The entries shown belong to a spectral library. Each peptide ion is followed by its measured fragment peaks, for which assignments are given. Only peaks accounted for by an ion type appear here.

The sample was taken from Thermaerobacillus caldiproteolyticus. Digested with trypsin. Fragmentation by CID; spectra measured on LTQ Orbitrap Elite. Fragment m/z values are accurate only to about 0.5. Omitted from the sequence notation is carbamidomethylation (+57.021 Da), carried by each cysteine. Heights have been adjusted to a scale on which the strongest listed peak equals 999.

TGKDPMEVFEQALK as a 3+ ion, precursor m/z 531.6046
#1 (260.1 120) <y(2)>
#2 (371.3 76) <b(7)-H2O++>
#3 (380.2 282) <b(7)++>
#4 (417.7 270) <y(7)++>
#5 (420.8 72) <b(8)-H2O++>
#6 (429.7 545) <b(8)++>
#7 (459.2 132) <y(4)>
#8 (503.4 160) <b(9)++>
#9 (567.9 93) <b(10)++>
#10 (588.3 427) <y(5)>
#11 (589.3 96) <y(5) isotope>
#12 (630.4 143) <b(6)>
#13 (632.1 72) <b(11)++>
#14 (667.4 102) <b(12)++>
#15 (724.0 308) <b(13)++>
#16 (735.4 999) <y(6)>
#17 (736.3 292) <y(6) isotope>
#18 (759.4 541) <b(7)>
#19 (760.3 130) <b(7) isotope>
#20 (834.6 239) <y(7)>
#21 (835.4 91) <y(7) isotope>
#22 (858.4 197) <b(8)>
#23 (859.4 80) <b(8) isotope>
#24 (963.7 93) <y(8)>
Match probability: 0.99

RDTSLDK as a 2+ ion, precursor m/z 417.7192
#1 (147.1 205) <y(1)>
#2 (262.1 141) <y(2)>
#3 (272.1 129) <b(2)>
#4 (373.2 20) <b(3)>
#5 (409.0 455) <precursor-H2O++>
#6 (460.2 98) <b(4)>
#7 (545.3 93) <y(5)-H2O or a(5)>
#8 (555.4 30) <b(5)-H2O>
#9 (563.3 125) <y(5)>
#10 (564.5 24) <y(5) isotope>
#11 (573.3 382) <b(5)>
#12 (574.3 115) <b(5) isotope>
#13 (671.3 35) <b(6)-NH3>
#14 (688.4 999) <b(6)>
#15 (689.4 300) <b(6) isotope>
Match probability: 0.99

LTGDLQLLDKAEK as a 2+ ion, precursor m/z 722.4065
#1 (347.2 265) <y(3)>
#2 (387.2 196) <b(4)>
#3 (457.3 191) <y(4)-H2O>
#4 (475.3 999) <y(4)>
#5 (476.3 226) <y(4) isotope>
#6 (529.6 281) <y(9)++>
#7 (590.4 360) <y(5)>
#8 (615.5 628) <y(11)++>
#9 (628.4 236) <b(6)>
#10 (666.1 704) <y(12)++>
#11 (703.5 687) <y(6)>
#12 (713.4 725) <precursor-H2O++>
#13 (816.5 771) <y(7)>
#14 (817.5 260) <y(7) isotope>
#15 (944.5 487) <y(8)>
#16 (945.7 180) <y(8) isotope>
#17 (969.6 623) <b(9)>
#18 (970.6 269) <b(9) isotope>
#19 (1057.7 449) <y(9)>
#20 (1058.6 204) <y(9) isotope>
#21 (1229.7 258) <y(11)>
#22 (1297.8 300) <b(12)>
#23 (1298.7 253) <b(12) isotope>
Match probability: 0.99

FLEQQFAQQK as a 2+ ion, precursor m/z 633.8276
#1 (233.1 359) <a(2)>
#2 (258.1 172) <y(2)-NH3>
#3 (261.1 331) <b(2)>
#4 (275.2 168) <y(2)>
#5 (385.2 179) <y(3)-H2O>
#6 (386.2 236) <y(3)-NH3>
#7 (390.2 209) <b(3)>
#8 (403.3 358) <y(3)>
#9 (474.3 848) <y(4)>
#10 (475.4 186) <y(4) isotope>
#11 (504.0 311) <y(8)++>
#12 (518.3 250) <b(4)>
#13 (560.4 169) <y(9)++>
#14 (621.4 902) <y(5)>
#15 (622.4 274) <y(5) isotope>
#16 (625.3 999) <precursor-H2O++>
#17 (646.4 286) <b(5)>
#18 (749.5 532) <y(6)>
#19 (750.4 241) <y(6) isotope>
#20 (860.5 202) <y(7)-NH3>
#21 (864.5 324) <b(7)>
#22 (877.5 659) <y(7)>
#23 (878.5 247) <y(7) isotope>
#24 (992.6 227) <b(8)>
#25 (993.8 153) <b(8) isotope>
#26 (1006.6 798) <y(8)>
#27 (1007.5 309) <y(8) isotope>
#28 (1120.7 225) <b(9)>
#29 (1121.8 159) <b(9) isotope>
Match probability: 0.99

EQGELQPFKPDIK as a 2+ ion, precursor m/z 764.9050
#1 (260.2 187) <y(2)>
#2 (426.2 89) <b(4)-H2O>
#3 (472.3 252) <y(4)>
#4 (473.3 51) <y(4) isotope>
#5 (539.3 83) <b(5)-H2O>
#6 (600.4 57) <y(5)>
#7 (636.6 98) <y(11)++>
#8 (667.3 75) <b(6)-H2O>
#9 (685.5 88) <b(6)>
#10 (700.5 67) <y(12)++>
#11 (747.4 315) <y(6)>
#12 (748.3 87) <y(6) isotope>
#13 (756.1 999) <precursor-H2O++>
#14 (826.5 61) <y(7)-H2O>
#15 (844.5 549) <y(7)>
#16 (845.5 223) <y(7) isotope>
#17 (954.6 95) <y(8)-H2O>
#18 (955.5 121) <y(8)-NH3>
#19 (956.6 55) <y(8)-NH3 isotope>
#20 (1057.6 57) <b(9)>
#21 (1085.7 71) <y(9)>
#22 (1251.7 317) <b(11)-H2O>
#23 (1269.7 261) <b(11)>
#24 (1270.7 182) <b(11) isotope>
Match probability: 0.99